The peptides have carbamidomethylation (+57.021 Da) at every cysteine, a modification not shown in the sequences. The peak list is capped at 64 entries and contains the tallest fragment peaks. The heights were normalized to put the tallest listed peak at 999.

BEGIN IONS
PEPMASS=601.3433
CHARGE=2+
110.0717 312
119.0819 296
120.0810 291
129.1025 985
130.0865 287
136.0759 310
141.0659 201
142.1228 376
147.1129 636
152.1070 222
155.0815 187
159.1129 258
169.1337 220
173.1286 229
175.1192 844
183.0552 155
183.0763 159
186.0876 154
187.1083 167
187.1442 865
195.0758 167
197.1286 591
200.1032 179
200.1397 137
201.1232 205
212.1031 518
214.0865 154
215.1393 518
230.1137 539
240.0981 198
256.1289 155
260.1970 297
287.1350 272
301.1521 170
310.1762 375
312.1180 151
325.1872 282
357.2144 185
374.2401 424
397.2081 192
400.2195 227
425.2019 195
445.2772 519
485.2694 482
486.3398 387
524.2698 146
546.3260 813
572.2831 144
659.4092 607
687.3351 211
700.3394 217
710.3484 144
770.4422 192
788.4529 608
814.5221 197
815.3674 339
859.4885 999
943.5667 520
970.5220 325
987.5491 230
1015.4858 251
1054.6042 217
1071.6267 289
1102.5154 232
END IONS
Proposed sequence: LTQAELTANIK (99%)
Mods: none | Molecular formula: C52H92N14O18 | Calculated mass: 1200.6714 Da | Cleavages seen: 9 of 10 | Organism: Spodoptera frugiperda | Precursor neutral mass: 1200.672 Da | Order not fixed by the main ion series: L1-T2
Annotated peaks: y1 = 147.1129; y2 = 260.1970; y3 = 374.2401; y4 = 445.2772; y5 = 546.3260; y6 = 659.4092; y7 = 788.4529; y8 = 859.4885; y9 = 987.5491; b2 = 215.1393; y1-H2O = 129.1025; y1-NH3 = 130.0865; y3-NH3 = 357.2144; y7-H2O = 770.4422; y9-NH3 = 970.5220; y9-H2O++ = 485.2694; b2-H2O = 197.1286; b3-H2O = 325.1872; b4-NH3 = 397.2081; a2 = 187.1442; int. AN = 186.0876; int. QA = 200.1032; int. TQ-H2O = 212.1031; int. TQ = 230.1137; int. TAN = 287.1350; int. TQA = 301.1521; int. LTAN = 400.2195

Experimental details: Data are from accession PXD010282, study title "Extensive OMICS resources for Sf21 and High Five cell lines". Species listed for the study: Spodoptera frugiperda and Trichoplusia ni. Sample details: strain: Sf21; material: cells; extract: tryptic peptides, high pH reversed-phase prefractionated; method: MaxQuant Andromeda peak list, HCD FTMS. Peptides were generated by digestion with trypsin. Charge deconvolution was applied to those fragments whose charge was readable.